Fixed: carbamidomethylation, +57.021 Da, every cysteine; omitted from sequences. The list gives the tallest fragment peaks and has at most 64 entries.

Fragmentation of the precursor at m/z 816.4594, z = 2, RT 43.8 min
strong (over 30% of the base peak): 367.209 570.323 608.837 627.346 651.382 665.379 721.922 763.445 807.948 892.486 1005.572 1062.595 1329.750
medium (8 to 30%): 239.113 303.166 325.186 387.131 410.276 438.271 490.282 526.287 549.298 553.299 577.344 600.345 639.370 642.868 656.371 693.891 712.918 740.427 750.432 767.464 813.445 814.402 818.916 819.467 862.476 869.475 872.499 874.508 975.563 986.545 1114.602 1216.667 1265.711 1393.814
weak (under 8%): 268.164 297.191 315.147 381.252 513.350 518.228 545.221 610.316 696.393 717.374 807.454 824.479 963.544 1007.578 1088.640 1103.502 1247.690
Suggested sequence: THKPLSVELGPGILGN (confidence 99%)
Modifications: none | Calculated mass: 1630.9043 Da | Precursor error: -0.0 ppm | Share of listed intensity explained: 72% | Backbone bonds with an ion: 11 of 15 | Organism: Arabidopsis thaliana | Stretches of unproven order: T1-H2, P4-L5, S6-V7, P11-G12
Peak assignments: 239.113 (b(2)) | 268.164 (int LGP) | 303.166 (y(3)) | 325.186 (int LGPG) | 367.209 (b(3)) | 381.252 (int PGIL) | 438.271 (int PGILG) | 526.287 (int PLSVE) | 553.299 (y(6)-NH3) | 570.323 (y(6)) | 577.344 (b(5)) | 608.837 (b(12)++) | 610.316 (y(7)-NH3) | 627.346 (y(7)) | 639.370 (int PLSVEL) | 656.371 (b(13)-H2O++) | 665.379 (b(13)++) | 712.918 (b(14)-H2O++) | 721.922 (b(14)++) | 740.427 (y(8)) | 750.432 (b(15)++) | 763.445 (b(7)) | 807.454 (prec-H2O++) | 807.948 (prec-NH3++) | 869.475 (y(9)) | 892.486 (b(8)) | 1005.572 (b(9)) | 1062.595 (b(10)) | 1216.667 (b(12)) | 1247.690 (y(13)-H2O) | 1265.711 (y(13)) | 1329.750 (b(13)) | 1393.814 (y(14))

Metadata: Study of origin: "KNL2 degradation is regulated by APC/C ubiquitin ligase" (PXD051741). The sample derives from Arabidopsis thaliana. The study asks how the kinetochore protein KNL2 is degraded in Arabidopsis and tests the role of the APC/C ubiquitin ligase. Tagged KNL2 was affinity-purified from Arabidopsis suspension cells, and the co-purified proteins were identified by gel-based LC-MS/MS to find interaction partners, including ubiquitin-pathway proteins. The sample: extract: IgG bead affinity purification, in-gel tryptic digest. Protein cleavage by trypsin. Mass spectrometer: maXis.